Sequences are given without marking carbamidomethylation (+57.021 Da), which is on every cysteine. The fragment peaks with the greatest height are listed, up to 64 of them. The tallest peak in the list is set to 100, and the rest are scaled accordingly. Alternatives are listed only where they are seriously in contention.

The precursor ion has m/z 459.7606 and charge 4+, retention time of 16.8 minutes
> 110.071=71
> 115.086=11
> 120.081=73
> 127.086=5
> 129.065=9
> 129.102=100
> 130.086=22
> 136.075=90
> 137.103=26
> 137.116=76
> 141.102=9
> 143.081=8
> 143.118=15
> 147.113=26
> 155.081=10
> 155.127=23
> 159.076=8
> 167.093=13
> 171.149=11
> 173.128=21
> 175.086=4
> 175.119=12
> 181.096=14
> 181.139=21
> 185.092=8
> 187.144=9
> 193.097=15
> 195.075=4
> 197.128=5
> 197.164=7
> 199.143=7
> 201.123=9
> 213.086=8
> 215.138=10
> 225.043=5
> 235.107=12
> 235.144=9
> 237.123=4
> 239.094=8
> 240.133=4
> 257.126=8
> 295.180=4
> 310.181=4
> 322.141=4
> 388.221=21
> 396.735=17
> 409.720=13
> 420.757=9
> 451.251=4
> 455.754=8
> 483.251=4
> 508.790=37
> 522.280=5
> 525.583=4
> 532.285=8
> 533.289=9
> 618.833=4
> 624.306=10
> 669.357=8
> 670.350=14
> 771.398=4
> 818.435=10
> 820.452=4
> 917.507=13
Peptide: KLKETGYVVERPSTTK
Conf.: 99%
Modified residues: none
Monoisotopic mass: 1835.0153 Da
Share of listed intensity explained: 34%
Bond coverage: 8 of 15
Protein's organism: Homo sapiens
Precursor neutral mass: 1835.013 Da
Explained peaks: 129.10 [y1-H2O], 136.08 [immonium Y], 508.79 [y9++], 147.11 [y1], 130.09 [y1-NH3], 409.72 [y7++], 917.51 [y8], 818.44 [y7], 533.29 [y5], 532.29 [y14+++], 669.36 [y12++], 618.83 [y11++], 322.14 [internal TGY], 820.45 [b7]

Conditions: The sample analysed here came from Homo sapiens. Conditions of this sample: material: primary proximal tubular epithelial cells; method: SILAC spike-in (heavy reference), Q Exactive. Frag. method: HCD.